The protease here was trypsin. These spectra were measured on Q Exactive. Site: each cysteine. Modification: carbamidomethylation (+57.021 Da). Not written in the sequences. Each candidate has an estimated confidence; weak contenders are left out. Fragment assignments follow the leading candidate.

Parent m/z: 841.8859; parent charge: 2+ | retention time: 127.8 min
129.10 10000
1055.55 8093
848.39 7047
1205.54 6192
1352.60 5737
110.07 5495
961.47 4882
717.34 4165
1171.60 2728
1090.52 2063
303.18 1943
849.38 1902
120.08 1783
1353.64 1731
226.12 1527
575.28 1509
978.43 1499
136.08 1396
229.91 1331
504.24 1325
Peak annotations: {"504.24": "y4", "575.28": "y5 +A", "717.34": "y7 +AA", "848.39": "y8 +M", "961.47": "y9 +L", "1090.52": "y10 +E", "1205.54": "y11 +D", "1352.60": "y12 +F", "120.08": "F immonium"}
Possible peptides:
1. SDKFDELMAAAAEER (99%)
PTMs: none
Precursor error: -2.7 ppm
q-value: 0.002
Residues the ladder does not order: S1-K3, A12-R15